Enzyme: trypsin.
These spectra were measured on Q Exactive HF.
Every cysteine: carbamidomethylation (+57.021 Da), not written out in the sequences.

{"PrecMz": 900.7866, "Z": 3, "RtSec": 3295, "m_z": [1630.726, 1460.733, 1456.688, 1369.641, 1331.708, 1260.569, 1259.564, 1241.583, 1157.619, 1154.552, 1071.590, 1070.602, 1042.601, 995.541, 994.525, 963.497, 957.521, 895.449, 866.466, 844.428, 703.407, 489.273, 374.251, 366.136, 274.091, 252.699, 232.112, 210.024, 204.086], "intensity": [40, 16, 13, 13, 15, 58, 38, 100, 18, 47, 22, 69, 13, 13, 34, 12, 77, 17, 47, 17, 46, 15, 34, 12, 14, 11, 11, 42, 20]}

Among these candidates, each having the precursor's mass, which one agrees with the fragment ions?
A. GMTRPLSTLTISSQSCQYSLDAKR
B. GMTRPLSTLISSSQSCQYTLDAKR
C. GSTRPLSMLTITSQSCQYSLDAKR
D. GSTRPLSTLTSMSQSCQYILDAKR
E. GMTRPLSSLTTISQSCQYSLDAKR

B
In terms of matched b and y ions, the counts are 4 for A, 15 for B, 3 for C, 2 for D and 2 for E.

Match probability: 0.99
Annotated peaks: [(374.25, "y3"), (489.27, "y4"), (703.41, "y6"), (866.47, "y7"), (994.53, "y8"), (1154.55, "y9"), (1241.58, "y10"), (1369.64, "y11"), (1456.69, "y12"), (1630.73, "y14"), (844.43, "b8"), (957.52, "b9"), (1070.60, "b10"), (1157.62, "b11"), (1331.71, "b13"), (1042.60, "a10")]